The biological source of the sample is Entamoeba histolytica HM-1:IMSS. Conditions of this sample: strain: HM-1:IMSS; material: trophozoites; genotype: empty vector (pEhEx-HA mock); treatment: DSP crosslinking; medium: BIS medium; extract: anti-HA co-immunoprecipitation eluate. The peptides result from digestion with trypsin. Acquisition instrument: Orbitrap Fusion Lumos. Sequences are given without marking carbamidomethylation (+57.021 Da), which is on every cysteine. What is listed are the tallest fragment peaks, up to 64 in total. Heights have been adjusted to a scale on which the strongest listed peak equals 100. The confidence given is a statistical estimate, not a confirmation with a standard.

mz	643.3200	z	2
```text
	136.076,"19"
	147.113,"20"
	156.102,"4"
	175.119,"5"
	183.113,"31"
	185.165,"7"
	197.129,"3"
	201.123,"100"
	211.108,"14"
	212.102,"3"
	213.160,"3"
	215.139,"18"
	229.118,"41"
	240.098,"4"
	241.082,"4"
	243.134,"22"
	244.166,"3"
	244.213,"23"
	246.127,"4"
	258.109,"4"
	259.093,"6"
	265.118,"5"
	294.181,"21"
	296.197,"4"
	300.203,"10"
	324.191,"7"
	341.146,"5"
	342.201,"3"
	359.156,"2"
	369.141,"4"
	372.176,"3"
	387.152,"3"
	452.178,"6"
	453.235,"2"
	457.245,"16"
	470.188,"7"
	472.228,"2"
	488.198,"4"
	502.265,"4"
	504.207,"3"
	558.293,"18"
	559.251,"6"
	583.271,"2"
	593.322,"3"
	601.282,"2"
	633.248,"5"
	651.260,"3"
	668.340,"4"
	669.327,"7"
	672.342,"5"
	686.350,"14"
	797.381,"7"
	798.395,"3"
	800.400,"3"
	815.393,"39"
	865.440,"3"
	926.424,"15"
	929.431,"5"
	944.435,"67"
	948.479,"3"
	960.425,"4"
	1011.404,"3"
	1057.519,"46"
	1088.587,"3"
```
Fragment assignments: {"y1": 147.113, "y2": 294.181, "y3": 457.245, "y4": 558.293, "y5": 686.350, "y6": 815.393, "y7": 944.435, "y8": 1057.519, "b2": 229.118, "b3": 342.201, "y5-18": 668.340, "y5-17": 669.327, "y6-18": 797.381, "y7-18": 926.424, "b2-18": 211.108, "b3-18": 324.191, "b4-18": 453.235, "a2": 201.123, "int(VI-28)": 185.165, "int(VI)": 213.160, "int(IE-28)": 215.139, "int(EQ-18)": 240.098, "int(EE-18)": 241.082, "int(IE)": 243.134, "int(EQ)": 258.109, "int(EE)": 259.093, "int(TY)": 265.118, "int(EQT-18)": 341.146, "int(EQT)": 359.156, "int(EEQ-18)": 369.141, "int(IEE)": 372.176, "int(EEQ)": 387.152, "int(EEQT)": 488.198, "imm Y": 136.076}
Best match: EVIEEQTYFK (confident)
Modified residues: none | Chemical formula: C59H88N12O20 | Calculated mass: 1284.6238 Da | Mass error: +1.3 ppm | Bonds covered: 8 of 9 | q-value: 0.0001 | Stretches of unproven order: E1-V2